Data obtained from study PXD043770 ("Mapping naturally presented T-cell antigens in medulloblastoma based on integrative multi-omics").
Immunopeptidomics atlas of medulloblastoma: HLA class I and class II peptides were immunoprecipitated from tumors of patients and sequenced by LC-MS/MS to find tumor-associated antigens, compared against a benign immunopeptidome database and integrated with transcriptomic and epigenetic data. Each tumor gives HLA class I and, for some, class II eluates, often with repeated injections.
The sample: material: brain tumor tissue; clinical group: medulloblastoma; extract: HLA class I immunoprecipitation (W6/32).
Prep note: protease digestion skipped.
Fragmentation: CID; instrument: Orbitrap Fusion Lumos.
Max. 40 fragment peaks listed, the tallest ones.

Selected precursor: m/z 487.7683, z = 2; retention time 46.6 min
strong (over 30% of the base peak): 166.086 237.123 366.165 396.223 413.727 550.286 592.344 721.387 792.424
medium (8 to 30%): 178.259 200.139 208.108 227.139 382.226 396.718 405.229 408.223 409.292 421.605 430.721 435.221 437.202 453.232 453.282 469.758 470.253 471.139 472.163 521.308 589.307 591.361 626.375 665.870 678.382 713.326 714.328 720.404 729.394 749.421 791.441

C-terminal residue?
F, phenylalanine.

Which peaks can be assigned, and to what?
| m/z | ion |
|---|---|
| 792.424 | b8-NH3 |
| 721.387 | b7-NH3 |
| 592.344 | b6-NH3 |
| 237.123 | y2 |
| 166.086 | y1 |
| 550.286 | y5 |
| 366.165 | y3 |
| 396.223 | b8-H2O++ |
| 720.404 | b7-H2O |
| 408.223 | b4-NH3 |
| 591.361 | b6-H2O |
| 521.308 | b5-NH3 |
| 437.202 | y4 |
| 791.441 | b8-H2O |
| 749.421 | y7 |
| 396.718 | b8-NH3++ |
| 678.382 | y6 |
| 405.229 | b8++ |
| 200.139 | internal AK |
| 208.108 | b2-H2O |

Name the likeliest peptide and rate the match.
QPAKLAEAF 99%

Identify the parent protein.
Protein NDRG1 (NDRG1, Q92597), residues 297 to 305.

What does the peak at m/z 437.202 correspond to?
m/z 437.202: y4, the last 4 residues (AEAF), charge 1+.